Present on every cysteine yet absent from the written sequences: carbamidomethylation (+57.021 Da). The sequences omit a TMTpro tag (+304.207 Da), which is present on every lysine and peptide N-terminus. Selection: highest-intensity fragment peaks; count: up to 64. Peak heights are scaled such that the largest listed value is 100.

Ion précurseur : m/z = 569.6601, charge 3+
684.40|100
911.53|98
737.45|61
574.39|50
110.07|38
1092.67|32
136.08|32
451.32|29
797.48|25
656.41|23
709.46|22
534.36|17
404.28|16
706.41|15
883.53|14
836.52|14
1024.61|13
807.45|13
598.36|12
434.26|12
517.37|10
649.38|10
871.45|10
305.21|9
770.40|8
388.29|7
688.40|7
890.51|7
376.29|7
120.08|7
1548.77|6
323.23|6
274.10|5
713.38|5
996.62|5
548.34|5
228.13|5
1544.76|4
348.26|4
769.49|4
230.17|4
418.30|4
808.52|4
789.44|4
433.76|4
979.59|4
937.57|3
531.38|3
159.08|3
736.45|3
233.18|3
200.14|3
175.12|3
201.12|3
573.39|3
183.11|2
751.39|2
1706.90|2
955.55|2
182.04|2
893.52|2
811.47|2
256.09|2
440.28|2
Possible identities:
#1 VLGYVTGDM(ox)K, 99%
Mods: oxidation on M9
Elemental formula: C64[13C]14H129N13[15N]4O22S
Monoisotopic mass: 1705.9570 Da
Bonds covered: 9 of 9
Source protein: Urea transporter 1 (Slc14a1, P97689)
Taxon: Rattus norvegicus
Stretches of unproven order: none
Peak assignments:
684.40|100 ?
911.53|98 ?
737.45|61 b4+
574.39|50 b3+
110.07|38 ?
1092.67|32 ?
136.08|32 immonium Y
451.32|29 y1+
797.48|25 ?
656.41|23 ?
709.46|22 a4+
534.36|17 y2-CH4SO+
404.28|16 b1+
706.41|15 y4-CH4SO+
883.53|14 ?
836.52|14 b5+
1024.61|13 ?
807.45|13 y5-CH4SO+
598.36|12 y2+
434.26|12 ?
517.37|10 b2+
649.38|10 y3-CH4SO+
871.45|10 y5+
305.21|9 whole tag
770.40|8 y4+
388.29|7 ?
688.40|7 ?
890.51|7 ?
376.29|7 a1+
120.08|7 ?
1548.77|6 ?
323.23|6 ?
274.10|5 int(TGD)
713.38|5 y3+
996.62|5 ?
548.34|5 ?
228.13|5 ?
1544.76|4 ?
348.26|4 ?
769.49|4 ?
230.17|4 ?
418.30|4 ?
808.52|4 a5+
789.44|4 ?
433.76|4 ?
979.59|4 ?
937.57|3 b6+
531.38|3 ?
159.08|3 ?
736.45|3 ?
233.18|3 ?
200.14|3 ?
175.12|3 ?
201.12|3 ?
573.39|3 ?
183.11|2 ?
751.39|2 ?
1706.90|2 ?
955.55|2 ?
182.04|2 ?
893.52|2 ?
811.47|2 ?
256.09|2 int(TGD-H2O)
440.28|2 ?

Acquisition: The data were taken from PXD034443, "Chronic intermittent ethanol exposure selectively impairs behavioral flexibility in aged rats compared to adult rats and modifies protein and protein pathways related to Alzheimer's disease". Derived from Rattus norvegicus. Conditions of this sample: material: hippocampus; time: aged (70 weeks old at start); tmt mix: ethanol gavage and water gavage rats; fraction: 13. Digestion was done with trypsin. Instrument for these spectra: Q Exactive HF.